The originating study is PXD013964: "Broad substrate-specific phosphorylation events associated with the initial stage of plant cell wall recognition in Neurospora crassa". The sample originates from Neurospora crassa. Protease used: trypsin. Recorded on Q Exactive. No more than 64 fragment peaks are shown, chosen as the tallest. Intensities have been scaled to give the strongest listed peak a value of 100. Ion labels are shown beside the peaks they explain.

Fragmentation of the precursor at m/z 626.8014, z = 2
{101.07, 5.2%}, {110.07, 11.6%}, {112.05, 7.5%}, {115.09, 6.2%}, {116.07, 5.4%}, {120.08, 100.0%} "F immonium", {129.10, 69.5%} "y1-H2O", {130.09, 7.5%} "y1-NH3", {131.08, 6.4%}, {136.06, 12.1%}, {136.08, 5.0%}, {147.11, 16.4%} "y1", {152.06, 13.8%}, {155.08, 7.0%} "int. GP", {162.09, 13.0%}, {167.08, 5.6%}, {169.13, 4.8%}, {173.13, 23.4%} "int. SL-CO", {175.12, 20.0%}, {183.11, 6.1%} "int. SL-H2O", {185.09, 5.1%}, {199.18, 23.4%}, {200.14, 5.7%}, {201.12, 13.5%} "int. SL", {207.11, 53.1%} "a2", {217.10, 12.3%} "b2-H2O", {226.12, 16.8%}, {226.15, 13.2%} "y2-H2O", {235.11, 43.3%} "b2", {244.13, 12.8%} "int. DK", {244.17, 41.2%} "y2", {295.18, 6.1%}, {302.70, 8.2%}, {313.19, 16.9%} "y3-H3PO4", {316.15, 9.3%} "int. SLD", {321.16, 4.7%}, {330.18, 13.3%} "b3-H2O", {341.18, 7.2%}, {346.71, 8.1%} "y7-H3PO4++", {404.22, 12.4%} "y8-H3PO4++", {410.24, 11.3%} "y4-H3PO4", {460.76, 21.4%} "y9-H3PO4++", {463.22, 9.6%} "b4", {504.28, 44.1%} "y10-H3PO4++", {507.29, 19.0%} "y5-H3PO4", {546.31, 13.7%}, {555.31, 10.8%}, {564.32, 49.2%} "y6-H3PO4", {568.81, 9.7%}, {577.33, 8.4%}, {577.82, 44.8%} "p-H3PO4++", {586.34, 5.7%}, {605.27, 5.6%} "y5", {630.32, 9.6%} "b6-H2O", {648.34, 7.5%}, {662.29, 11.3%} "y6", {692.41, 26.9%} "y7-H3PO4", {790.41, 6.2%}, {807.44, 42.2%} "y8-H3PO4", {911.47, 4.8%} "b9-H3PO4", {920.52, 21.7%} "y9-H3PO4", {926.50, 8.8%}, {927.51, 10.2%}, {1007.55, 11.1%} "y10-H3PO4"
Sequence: FSLDKGPPS(ph)PK
Probability: 99%
Elemental formula: C54H86N13O19P | Calculated monoisotopic mass: 1251.5901 Da | Error: -1.4 ppm | Intensity explained: 75% | Bonds covered: 6 of 10 | Protein match: non-specific serine/threonine protein kinase (stk-38, Q7SBC1) | Location: 702-712 | Neutral mass: 1251.588 Da | Order not fixed by the main ion series: F1-S2, L3-D4, P7-S9